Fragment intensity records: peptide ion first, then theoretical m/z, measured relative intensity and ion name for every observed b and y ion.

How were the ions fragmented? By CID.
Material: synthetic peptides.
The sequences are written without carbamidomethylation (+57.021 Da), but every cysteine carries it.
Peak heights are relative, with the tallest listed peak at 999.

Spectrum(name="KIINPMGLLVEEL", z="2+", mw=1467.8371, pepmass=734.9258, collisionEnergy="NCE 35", peakList=[(242.19, 29, "b2"), (261.14, 56, "y2"), (349.21, 8, "b6²⁺"), (355.27, 90, "b3"), (390.19, 116, "y3"), (434.26, 15, "b8²⁺"), (469.31, 75, "b4"), (489.26, 192, "y4"), (540.34, 89, "b10²⁺"), (566.37, 26, "b5"), (602.34, 308, "y5"), (604.86, 202, "b11²⁺"), (669.38, 999, "b12²⁺"), (697.41, 204, "b6"), (715.42, 80, "y6"), (754.43, 61, "b7"), (772.45, 58, "y7"), (867.51, 342, "b8"), (903.49, 17, "y8"), (980.60, 295, "b9"), (1000.54, 218, "y9"), (1079.66, 461, "b10"), (1114.58, 150, "y10"), (1208.71, 285, "b11"), (1227.67, 31, "y11"), (1337.75, 38, "b12"), (1340.75, 15, "y12")])

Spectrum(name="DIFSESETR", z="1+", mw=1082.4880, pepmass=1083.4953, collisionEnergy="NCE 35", peakList=[(376.19, 7, "b3"), (405.21, 6, "y3"), (463.22, 8, "b4"), (492.24, 167, "y4"), (592.26, 4, "b5"), (621.28, 20, "y5"), (679.29, 7, "b6"), (708.32, 29, "y6"), (808.34, 5, "b7"), (855.38, 47, "y7"), (909.38, 13, "b8"), (968.47, 999, "y8")])

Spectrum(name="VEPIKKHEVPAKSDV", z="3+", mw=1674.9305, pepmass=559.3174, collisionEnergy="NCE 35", peakList=[(229.12, 78, "b2"), (233.11, 4, "y2"), (308.67, 10, "y6²⁺"), (416.76, 88, "b7²⁺"), (439.26, 7, "b4"), (448.24, 17, "y4"), (491.25, 86, "y9²⁺"), (519.28, 17, "y5"), (530.81, 150, "b9²⁺"), (616.33, 103, "y6"), (619.35, 10, "y11²⁺"), (675.89, 24, "y12²⁺"), (678.90, 20, "b12²⁺"), (695.45, 31, "b6"), (715.40, 52, "y7"), (724.42, 999, "y13²⁺"), (779.93, 10, "b14²⁺"), (788.94, 71, "y14²⁺"), (832.50, 14, "b7"), (844.44, 24, "y8"), (961.55, 2, "b8"), (981.50, 3, "y9"), (1060.61, 9, "b9")])

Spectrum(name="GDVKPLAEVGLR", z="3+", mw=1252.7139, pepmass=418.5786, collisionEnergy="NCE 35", peakList=[(173.06, 58, "b2"), (173.12, 58, "y3²⁺"), (175.12, 48, "y1"), (222.65, 175, "y4²⁺"), (249.14, 1, "b5²⁺"), (272.12, 48, "b3"), (287.17, 91, "y5²⁺"), (288.20, 107, "y2"), (305.68, 18, "b6²⁺"), (322.69, 52, "y6²⁺"), (341.20, 172, "b7²⁺"), (345.22, 999, "y3"), (379.23, 3, "y7²⁺"), (400.22, 47, "b4"), (405.72, 523, "b8²⁺"), (427.76, 11, "y8²⁺"), (444.29, 438, "y4"), (455.26, 738, "b9²⁺"), (483.77, 134, "b10²⁺"), (491.81, 134, "y9²⁺"), (497.27, 4, "b5"), (540.31, 23, "b11²⁺"), (541.34, 391, "y10²⁺"), (573.34, 116, "y5"), (610.36, 93, "b6"), (644.37, 13, "y6"), (681.39, 184, "b7"), (757.46, 1, "y7"), (810.44, 413, "b8"), (854.51, 3, "y8"), (966.53, 3, "b10")])

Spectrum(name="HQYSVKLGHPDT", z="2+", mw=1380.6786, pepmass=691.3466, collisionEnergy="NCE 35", peakList=[(235.09, 15, "y2"), (266.12, 225, "b2"), (320.16, 1, "y6²⁺"), (332.15, 373, "y3"), (372.20, 14, "b6²⁺"), (384.21, 5, "y7²⁺"), (429.19, 89, "b3"), (433.74, 22, "y8²⁺"), (457.25, 44, "b8²⁺"), (469.20, 59, "y4"), (477.26, 14, "y9²⁺"), (516.22, 37, "b4"), (525.78, 401, "b9²⁺"), (526.23, 401, "y5"), (558.79, 27, "y10²⁺"), (574.30, 90, "b10²⁺"), (615.29, 210, "b5"), (622.82, 501, "y11²⁺"), (631.82, 999, "b11²⁺"), (639.31, 184, "y6"), (743.38, 64, "b6"), (767.40, 216, "y7"), (856.47, 81, "b7"), (866.47, 91, "y8"), (913.49, 127, "b8"), (953.51, 329, "y9"), (1050.55, 720, "b9"), (1116.57, 998, "y10"), (1147.60, 7, "b10"), (1244.63, 81, "y11"), (1262.63, 11, "b11")])

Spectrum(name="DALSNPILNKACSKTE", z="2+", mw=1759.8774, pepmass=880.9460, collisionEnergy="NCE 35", peakList=[(249.11, 8, "y2"), (300.16, 94, "b3"), (377.20, 84, "y3"), (387.19, 52, "b4"), (464.24, 101, "y4"), (469.22, 5, "y8²⁺"), (501.23, 45, "b5"), (569.32, 31, "b11²⁺"), (582.31, 21, "y10²⁺"), (598.28, 44, "b6"), (624.27, 191, "y5"), (630.83, 223, "y11²⁺"), (649.33, 33, "b12²⁺"), (687.86, 254, "y12²⁺"), (695.30, 299, "y6"), (711.37, 76, "b7"), (731.37, 199, "y13²⁺"), (756.90, 77, "b14²⁺"), (787.91, 290, "y14²⁺"), (807.42, 938, "b15²⁺"), (823.40, 999, "y7"), (823.43, 999, "y15²⁺"), (824.45, 410, "b8"), (937.44, 417, "y8"), (938.49, 272, "b9"), (1050.52, 385, "y9"), (1066.59, 44, "b10"), (1137.63, 202, "b11"), (1163.61, 85, "y10"), (1260.66, 844, "y11"), (1297.66, 206, "b12"), (1374.70, 104, "y12"), (1384.69, 90, "b13"), (1461.74, 84, "y13"), (1512.78, 46, "b14"), (1574.82, 4, "y14"), (1613.83, 1, "b15")])

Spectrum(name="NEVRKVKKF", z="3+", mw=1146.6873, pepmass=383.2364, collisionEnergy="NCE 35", peakList=[(166.09, 180, "y1"), (211.64, 64, "y3²⁺"), (244.09, 143, "b2"), (250.13, 14, "b4²⁺"), (261.18, 105, "y4²⁺"), (294.18, 53, "y2"), (314.18, 16, "b5²⁺"), (325.22, 81, "y5²⁺"), (363.72, 67, "b6²⁺"), (403.27, 72, "y6²⁺"), (422.28, 69, "y3"), (427.76, 55, "b7²⁺"), (452.81, 999, "y7²⁺"), (491.81, 765, "b8²⁺"), (499.26, 28, "b4"), (517.33, 698, "y8²⁺"), (521.34, 75, "y4"), (627.36, 17, "b5"), (649.44, 27, "y5"), (726.43, 52, "b6"), (854.52, 20, "b7")])

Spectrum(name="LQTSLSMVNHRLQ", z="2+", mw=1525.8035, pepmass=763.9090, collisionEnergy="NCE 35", peakList=[(242.15, 87, "b2"), (260.16, 30, "y2"), (343.20, 63, "b3"), (416.26, 271, "y3"), (430.23, 27, "b4"), (449.24, 17, "y7²⁺"), (492.76, 42, "y8²⁺"), (543.31, 70, "b5"), (549.30, 70, "y9²⁺"), (553.32, 414, "y4"), (556.28, 22, "b10²⁺"), (592.81, 261, "y10²⁺"), (630.35, 36, "b6"), (634.33, 506, "b11²⁺"), (643.34, 972, "y11²⁺"), (667.36, 765, "y5"), (690.87, 905, "b12²⁺"), (707.37, 174, "y12²⁺"), (766.43, 23, "y6"), (860.45, 61, "b8"), (897.47, 439, "y7"), (974.50, 31, "b9"), (984.50, 999, "y8"), (1097.59, 175, "y9"), (1111.56, 177, "b10"), (1184.62, 185, "y10"), (1267.66, 81, "b11"), (1285.67, 329, "y11"), (1380.74, 45, "b12"), (1413.73, 1, "y12")])

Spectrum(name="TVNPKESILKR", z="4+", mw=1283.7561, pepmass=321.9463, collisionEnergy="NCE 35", peakList=[(101.74, 1, "y2³⁺"), (139.44, 1, "y3³⁺"), (152.11, 1, "y2²⁺"), (175.12, 33, "y1"), (177.13, 1, "y4³⁺"), (201.12, 20, "b2"), (206.14, 3, "y5³⁺"), (208.65, 15, "y3²⁺"), (249.16, 5, "y6³⁺"), (265.19, 4, "y4²⁺"), (270.66, 5, "b5²⁺"), (291.86, 10, "y7³⁺"), (303.21, 26, "y2"), (308.71, 25, "y5²⁺"), (324.21, 5, "y8³⁺"), (335.18, 1, "b6²⁺"), (362.22, 540, "y9³⁺"), (370.89, 13, "b10³⁺"), (373.23, 16, "y6²⁺"), (378.70, 4, "b7²⁺"), (395.24, 999, "y10³⁺"), (412.22, 4, "b4"), (416.30, 22, "y3"), (435.24, 2, "b8²⁺"), (437.28, 10, "y7²⁺"), (485.81, 146, "y8²⁺"), (529.38, 2, "y4"), (540.31, 1, "b5"), (542.83, 14, "y9²⁺"), (616.41, 1, "y5"), (669.36, 1, "b6"), (756.39, 1, "b7")])

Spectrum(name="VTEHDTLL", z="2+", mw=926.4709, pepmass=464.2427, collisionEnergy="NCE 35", peakList=[(132.10, 32, "y1"), (201.12, 25, "b2"), (245.19, 70, "y2"), (330.17, 7, "b3"), (342.15, 9, "b6²⁺"), (346.23, 6, "y3"), (364.18, 4, "y6²⁺"), (398.70, 221, "b7²⁺"), (414.71, 11, "y7²⁺"), (467.22, 1, "b4"), (582.25, 23, "b5"), (598.32, 7, "y5"), (683.30, 132, "b6"), (727.36, 57, "y6"), (796.38, 999, "b7"), (828.41, 28, "y7")])

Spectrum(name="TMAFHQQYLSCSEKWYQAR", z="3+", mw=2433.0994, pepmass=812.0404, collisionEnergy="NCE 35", peakList=[(233.10, 23, "b2"), (246.16, 13, "y2"), (269.14, 6, "y4²⁺"), (304.13, 79, "b3"), (362.18, 15, "y5²⁺"), (374.21, 56, "y3"), (426.23, 78, "y6²⁺"), (451.20, 19, "b4"), (504.22, 19, "b8²⁺"), (534.27, 47, "y8²⁺"), (537.28, 264, "y4"), (588.26, 97, "b5"), (604.28, 14, "b10²⁺"), (614.28, 105, "y9²⁺"), (657.80, 207, "y10²⁺"), (684.30, 12, "b11²⁺"), (714.34, 143, "y11²⁺"), (716.32, 85, "b6"), (723.36, 569, "y5"), (792.33, 48, "b13²⁺"), (795.87, 155, "y12²⁺"), (844.38, 59, "b7"), (851.45, 330, "y6"), (856.38, 9, "b14²⁺"), (859.90, 263, "y13²⁺"), (923.93, 527, "y14²⁺"), (949.42, 91, "b15²⁺"), (980.49, 78, "y7"), (992.46, 999, "y15²⁺"), (1007.44, 109, "b8"), (1065.99, 416, "y16²⁺"), (1067.53, 331, "y8"), (1094.98, 30, "b17²⁺"), (1101.51, 765, "y17²⁺"), (1120.52, 120, "b9"), (1130.50, 25, "b18²⁺"), (1167.03, 10, "y18²⁺"), (1207.56, 40, "b10"), (1227.56, 49, "y9"), (1314.59, 117, "y10"), (1367.59, 21, "b11"), (1427.67, 37, "y11"), (1454.62, 8, "b12"), (1583.66, 47, "b13"), (1590.74, 13, "y12"), (1711.76, 4, "b14"), (1718.80, 9, "y13"), (1846.85, 1, "y14")])